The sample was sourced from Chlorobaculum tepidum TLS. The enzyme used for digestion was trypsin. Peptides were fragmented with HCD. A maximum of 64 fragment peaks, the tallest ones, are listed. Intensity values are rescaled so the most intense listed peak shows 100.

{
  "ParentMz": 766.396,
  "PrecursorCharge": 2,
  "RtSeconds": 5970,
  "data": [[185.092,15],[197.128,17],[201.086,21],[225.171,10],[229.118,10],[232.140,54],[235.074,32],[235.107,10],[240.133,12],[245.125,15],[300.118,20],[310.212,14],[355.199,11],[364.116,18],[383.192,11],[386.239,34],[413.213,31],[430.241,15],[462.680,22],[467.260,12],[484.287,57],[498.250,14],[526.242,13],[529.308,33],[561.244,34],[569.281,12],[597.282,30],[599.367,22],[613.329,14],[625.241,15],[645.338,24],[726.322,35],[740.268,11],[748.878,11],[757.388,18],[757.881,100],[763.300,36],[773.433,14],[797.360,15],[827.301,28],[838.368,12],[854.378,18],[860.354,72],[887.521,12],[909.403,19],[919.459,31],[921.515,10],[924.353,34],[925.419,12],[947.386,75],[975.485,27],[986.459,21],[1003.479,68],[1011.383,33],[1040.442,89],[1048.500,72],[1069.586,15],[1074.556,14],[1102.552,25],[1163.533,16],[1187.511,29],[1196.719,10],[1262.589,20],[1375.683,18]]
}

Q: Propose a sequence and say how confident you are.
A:
#1 RLVDEFGGEVPASR - near certain

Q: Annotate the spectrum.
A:
757.881: p-NH3^2
1048.500: y10
1003.479: b9
484.287: b4
529.308: y5
413.213: y4-NH3
919.459: y9
975.485: a9
1102.552: b10
986.459: b9-NH3
1262.589: y12
757.388: p-H2O^2
1375.683: y13
1163.533: y11
430.241: y4
245.125: y2-NH3
1074.556: a10
613.329: b5
467.260: b4-NH3
355.199: internal VPAS
383.192: internal GEVP
Looks chimeric with: MAVSHAEAGADFVSPSDM(ox)MDGR (3+), giving y2 232.140, b5 526.242, b6 597.282, y5 625.241, b7 726.322, y6 740.268, b8 797.360, y7 827.301, b9 854.378, y8 924.353, b10 925.419, y9 1011.383, b11 1040.442, b12 1187.511